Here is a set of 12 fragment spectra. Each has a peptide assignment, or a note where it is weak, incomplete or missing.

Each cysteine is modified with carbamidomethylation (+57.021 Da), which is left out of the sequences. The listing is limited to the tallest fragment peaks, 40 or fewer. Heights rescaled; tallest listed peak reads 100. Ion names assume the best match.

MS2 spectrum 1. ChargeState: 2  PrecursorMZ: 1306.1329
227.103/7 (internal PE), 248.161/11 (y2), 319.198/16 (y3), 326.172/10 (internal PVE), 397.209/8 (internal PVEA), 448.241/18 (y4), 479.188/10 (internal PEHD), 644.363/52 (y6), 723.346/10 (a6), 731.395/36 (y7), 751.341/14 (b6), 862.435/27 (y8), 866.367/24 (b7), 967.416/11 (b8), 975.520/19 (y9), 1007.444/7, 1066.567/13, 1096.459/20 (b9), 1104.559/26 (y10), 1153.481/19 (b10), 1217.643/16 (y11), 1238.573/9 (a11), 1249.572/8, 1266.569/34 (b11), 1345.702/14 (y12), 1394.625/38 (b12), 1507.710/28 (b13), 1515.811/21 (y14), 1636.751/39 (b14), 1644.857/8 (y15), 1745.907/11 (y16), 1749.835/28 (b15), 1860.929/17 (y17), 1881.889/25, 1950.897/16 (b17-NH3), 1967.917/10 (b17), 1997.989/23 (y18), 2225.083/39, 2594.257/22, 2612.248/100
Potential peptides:
#1 [-17.0265]-QYLPEHDTEGLQIEIMSPVEATK | 98%
Precursor neutral mass: 2610.251 Da

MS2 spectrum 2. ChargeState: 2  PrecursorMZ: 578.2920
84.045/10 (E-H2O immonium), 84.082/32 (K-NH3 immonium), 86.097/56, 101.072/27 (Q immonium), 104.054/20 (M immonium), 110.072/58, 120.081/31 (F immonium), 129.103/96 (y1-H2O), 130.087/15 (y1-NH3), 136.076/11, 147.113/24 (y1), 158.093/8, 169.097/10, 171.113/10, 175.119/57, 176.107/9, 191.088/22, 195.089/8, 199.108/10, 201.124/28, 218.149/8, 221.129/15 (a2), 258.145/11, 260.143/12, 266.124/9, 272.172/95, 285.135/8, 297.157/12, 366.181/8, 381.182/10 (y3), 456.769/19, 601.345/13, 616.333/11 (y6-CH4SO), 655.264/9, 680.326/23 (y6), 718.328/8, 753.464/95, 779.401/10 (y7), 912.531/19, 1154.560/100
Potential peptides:
#1 FTQVAEVM[+15.9949]SK | 90%
Precursor neutral mass: 1154.569 Da

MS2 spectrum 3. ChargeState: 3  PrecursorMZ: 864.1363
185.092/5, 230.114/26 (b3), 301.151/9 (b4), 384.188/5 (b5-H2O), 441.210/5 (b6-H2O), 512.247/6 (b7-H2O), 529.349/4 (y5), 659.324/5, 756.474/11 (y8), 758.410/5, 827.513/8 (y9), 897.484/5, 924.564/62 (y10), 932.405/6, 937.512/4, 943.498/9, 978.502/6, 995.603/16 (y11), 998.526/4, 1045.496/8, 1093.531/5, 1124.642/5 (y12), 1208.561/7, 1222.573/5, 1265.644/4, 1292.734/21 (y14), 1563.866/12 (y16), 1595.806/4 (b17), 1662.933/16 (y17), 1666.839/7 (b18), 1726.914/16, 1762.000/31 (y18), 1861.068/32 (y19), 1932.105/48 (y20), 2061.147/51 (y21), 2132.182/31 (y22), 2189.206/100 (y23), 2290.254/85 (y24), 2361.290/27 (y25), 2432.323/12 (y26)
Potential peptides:
#1 SAAATGAEAVVVRDPAEAPAGGLGAILR | 99%
Precursor neutral mass: 2589.387 Da

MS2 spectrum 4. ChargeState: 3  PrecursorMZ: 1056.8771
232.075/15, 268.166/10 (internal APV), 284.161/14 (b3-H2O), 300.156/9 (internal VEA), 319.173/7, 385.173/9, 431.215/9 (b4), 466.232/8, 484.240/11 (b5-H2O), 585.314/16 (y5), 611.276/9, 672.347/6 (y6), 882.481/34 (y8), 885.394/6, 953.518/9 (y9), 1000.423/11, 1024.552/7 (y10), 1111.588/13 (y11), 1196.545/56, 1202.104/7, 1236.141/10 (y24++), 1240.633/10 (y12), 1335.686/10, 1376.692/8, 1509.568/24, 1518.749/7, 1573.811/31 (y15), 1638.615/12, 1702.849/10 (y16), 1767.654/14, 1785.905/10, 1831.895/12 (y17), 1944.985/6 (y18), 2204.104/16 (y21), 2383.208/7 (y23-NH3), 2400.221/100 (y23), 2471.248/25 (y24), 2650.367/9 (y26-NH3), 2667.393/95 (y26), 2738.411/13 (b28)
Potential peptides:
#1 TTVEAPVAPVGTTIEEPVHESAAPLSPGQQR | 99%
Precursor neutral mass: 3167.609 Da

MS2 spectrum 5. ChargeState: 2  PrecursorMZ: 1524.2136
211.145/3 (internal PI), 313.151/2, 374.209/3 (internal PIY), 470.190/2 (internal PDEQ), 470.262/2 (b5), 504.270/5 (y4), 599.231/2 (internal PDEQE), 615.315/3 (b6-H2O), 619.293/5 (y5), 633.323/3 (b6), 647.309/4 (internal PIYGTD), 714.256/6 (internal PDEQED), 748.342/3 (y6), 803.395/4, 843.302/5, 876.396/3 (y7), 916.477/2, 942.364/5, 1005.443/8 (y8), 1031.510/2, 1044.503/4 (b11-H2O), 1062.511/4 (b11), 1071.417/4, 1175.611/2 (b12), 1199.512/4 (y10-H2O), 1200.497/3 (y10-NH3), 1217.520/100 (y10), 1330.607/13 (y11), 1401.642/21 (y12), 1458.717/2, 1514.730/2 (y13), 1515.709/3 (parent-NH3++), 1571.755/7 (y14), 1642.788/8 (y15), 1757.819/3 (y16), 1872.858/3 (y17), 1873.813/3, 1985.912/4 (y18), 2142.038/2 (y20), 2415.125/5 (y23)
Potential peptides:
#1 TGTPIYGTDGVLDDAGIAIPDEQEDEVEK | 99%
Precursor neutral mass: 3046.413 Da

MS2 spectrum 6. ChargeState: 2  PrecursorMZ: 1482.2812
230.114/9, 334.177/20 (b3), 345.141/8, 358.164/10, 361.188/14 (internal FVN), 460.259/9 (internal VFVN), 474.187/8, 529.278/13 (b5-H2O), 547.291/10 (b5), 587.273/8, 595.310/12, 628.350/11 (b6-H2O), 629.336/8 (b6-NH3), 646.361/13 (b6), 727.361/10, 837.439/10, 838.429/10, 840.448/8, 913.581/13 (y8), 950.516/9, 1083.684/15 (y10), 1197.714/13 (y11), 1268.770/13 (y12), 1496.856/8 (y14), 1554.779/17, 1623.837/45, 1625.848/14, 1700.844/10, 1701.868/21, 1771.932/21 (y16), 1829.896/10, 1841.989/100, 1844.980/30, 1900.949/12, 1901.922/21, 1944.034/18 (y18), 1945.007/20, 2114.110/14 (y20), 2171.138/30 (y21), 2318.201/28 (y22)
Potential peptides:
#1 SVFVNVFGGITACDEVANGIVQALELLK | 90%
Precursor neutral mass: 2962.548 Da

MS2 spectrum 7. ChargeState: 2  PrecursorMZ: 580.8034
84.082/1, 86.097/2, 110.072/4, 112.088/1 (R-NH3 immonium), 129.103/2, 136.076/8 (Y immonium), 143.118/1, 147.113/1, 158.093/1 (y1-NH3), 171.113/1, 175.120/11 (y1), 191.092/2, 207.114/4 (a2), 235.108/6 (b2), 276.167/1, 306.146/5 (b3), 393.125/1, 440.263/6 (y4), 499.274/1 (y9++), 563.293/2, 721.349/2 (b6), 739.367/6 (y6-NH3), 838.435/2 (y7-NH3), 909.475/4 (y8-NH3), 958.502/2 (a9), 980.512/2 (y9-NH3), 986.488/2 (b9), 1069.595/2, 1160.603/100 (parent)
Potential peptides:
#1 YAAVCRPPAR | 99%
Precursor neutral mass: 1159.592 Da

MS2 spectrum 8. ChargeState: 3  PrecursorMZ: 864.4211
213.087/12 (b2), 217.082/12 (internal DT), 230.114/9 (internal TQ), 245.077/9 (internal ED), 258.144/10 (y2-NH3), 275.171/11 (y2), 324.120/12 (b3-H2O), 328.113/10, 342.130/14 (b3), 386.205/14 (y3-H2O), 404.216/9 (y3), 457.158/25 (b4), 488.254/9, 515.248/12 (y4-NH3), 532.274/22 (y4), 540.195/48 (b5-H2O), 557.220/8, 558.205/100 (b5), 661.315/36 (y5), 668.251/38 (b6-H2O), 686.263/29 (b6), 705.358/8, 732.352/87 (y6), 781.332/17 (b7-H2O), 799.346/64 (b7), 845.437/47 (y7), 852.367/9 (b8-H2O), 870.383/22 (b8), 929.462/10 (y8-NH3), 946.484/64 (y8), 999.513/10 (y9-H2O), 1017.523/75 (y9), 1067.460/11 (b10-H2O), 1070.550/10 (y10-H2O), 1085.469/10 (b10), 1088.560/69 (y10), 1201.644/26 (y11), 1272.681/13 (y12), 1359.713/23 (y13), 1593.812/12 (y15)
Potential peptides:
#1 [-17.0265]-QTEDTQLAQSFSALAATLAEQEQK | 99%
Precursor neutral mass: 2590.241 Da

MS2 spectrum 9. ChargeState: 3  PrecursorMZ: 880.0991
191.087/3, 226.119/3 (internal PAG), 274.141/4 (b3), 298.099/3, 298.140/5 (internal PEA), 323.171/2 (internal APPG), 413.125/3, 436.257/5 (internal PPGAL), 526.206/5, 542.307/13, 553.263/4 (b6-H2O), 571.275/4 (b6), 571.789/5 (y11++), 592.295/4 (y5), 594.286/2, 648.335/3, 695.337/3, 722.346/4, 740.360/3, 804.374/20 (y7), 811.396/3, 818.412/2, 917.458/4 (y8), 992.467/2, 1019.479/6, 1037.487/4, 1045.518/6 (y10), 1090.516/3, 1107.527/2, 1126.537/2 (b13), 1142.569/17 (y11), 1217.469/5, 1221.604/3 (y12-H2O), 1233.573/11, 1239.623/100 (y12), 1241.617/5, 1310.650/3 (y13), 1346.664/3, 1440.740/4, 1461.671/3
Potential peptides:
#1 TATPEAPAGATTGTTAPPGALPDSEQTK | 90%
Precursor neutral mass: 2637.275 Da

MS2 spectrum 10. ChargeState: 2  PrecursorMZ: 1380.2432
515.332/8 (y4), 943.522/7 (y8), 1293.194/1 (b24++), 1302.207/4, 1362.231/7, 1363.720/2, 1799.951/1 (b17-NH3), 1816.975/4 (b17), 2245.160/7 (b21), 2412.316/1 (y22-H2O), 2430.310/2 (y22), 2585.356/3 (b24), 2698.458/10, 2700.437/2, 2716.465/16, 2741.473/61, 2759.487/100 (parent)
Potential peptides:
#1 SIEHALVTSRPTVRPGDAEIDQLVR | 60%
#2 anything else | 40%
Precursor neutral mass: 2758.472 Da

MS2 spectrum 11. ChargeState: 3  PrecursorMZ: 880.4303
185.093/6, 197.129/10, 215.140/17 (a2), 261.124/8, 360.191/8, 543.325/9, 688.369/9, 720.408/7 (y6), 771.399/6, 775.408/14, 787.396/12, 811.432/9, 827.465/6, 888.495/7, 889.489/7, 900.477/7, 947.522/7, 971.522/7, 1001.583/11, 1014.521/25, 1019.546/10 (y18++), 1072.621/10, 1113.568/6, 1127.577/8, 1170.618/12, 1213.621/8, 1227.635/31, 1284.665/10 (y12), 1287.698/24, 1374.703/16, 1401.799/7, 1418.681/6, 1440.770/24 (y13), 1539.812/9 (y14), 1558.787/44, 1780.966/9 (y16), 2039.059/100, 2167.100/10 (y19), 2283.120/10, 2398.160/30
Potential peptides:
#1 EIDDEPCQLVRPPSAPDFAVLDR | 90%
Precursor neutral mass: 2638.269 Da

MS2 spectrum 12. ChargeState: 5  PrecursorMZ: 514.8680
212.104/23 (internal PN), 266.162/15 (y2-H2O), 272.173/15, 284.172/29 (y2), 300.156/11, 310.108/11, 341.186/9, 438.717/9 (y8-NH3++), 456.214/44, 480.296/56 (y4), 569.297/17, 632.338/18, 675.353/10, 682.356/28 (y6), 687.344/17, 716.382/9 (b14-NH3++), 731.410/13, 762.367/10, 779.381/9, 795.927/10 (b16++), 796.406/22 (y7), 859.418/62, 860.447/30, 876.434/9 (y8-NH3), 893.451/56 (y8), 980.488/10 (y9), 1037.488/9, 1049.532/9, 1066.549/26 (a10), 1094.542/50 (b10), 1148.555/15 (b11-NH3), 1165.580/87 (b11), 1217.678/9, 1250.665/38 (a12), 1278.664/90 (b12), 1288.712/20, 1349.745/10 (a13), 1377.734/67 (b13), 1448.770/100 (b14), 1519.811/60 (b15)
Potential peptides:
#1 KITAYHEGGHALVAAASPNSDPVHK | 99%
Precursor neutral mass: 2569.304 Da

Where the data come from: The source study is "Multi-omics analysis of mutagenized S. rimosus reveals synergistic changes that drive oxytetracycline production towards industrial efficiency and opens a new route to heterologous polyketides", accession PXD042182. Sample origin: Streptomyces rimosus subsp. rimosus. The proteins underwent trypsin digestion. The mass spectrometer used for acquisition was Q Exactive HF. Multiply charged fragments may be listed at their singly charged m/z, since the data were charge-deconvoluted.